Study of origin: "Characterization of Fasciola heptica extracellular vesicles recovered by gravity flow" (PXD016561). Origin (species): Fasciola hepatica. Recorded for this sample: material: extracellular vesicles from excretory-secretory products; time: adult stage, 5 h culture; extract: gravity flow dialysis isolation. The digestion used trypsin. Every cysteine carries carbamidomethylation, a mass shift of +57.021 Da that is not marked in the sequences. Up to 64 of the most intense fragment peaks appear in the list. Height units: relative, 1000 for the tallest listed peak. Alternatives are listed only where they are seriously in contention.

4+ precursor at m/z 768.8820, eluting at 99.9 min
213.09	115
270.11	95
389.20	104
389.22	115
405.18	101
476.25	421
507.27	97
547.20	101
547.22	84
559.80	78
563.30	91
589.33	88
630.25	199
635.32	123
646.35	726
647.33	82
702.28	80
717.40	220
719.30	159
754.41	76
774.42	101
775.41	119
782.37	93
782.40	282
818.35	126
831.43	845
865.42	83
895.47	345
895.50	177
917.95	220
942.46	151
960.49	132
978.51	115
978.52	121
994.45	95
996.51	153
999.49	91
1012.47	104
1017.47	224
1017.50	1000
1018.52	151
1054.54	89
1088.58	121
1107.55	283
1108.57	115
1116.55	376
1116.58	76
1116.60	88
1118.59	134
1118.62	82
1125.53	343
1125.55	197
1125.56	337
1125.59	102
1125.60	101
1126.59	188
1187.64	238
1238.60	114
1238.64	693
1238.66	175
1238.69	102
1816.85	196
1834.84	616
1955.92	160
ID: LANAHQFITELPDGYNTAVGEGGAGLSGGQK
Chance of being right: 99%
Modifications: none; Elemental formula: C133H206N38O46; Calculated mass: 3071.4948 Da; Mass error: +1.3 ppm; Explained intensity: 57%; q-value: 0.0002; Taxon: Fasciola hepatica; Neutral mass: 3071.499 Da; Order not shown by the fragments: L1-H5, P12-A18, G28-K31
Fragment annotation:
* 389.22 = y4+
* 476.25 = y5+
* 589.33 = y6+
* 646.35 = y7+
* 717.40 = y8+
* 774.42 = y9+
* 831.43 = y10+
* 960.49 = y11+
* 1017.50 = y12+
* 1116.58 = y13+
* 1834.84 = y20+
* 917.95 = y20++
* 507.27 = b5+
* 635.32 = b6+
* 782.40 = b7+
* 895.47 = b8+
* 996.51 = b9+
* 1125.56 = b10+
* 1238.66 = b11+
* 942.46 = y11-H2O+
* 999.49 = y12-H2O+
* 1816.85 = y20-H2O+
* 978.52 = b9-H2O+
* 1107.55 = b10-H2O+
* 754.41 = a7+
* 213.09 = int(PD)
* 270.11 = int(PDG)
* 547.22 = int(PDGYN)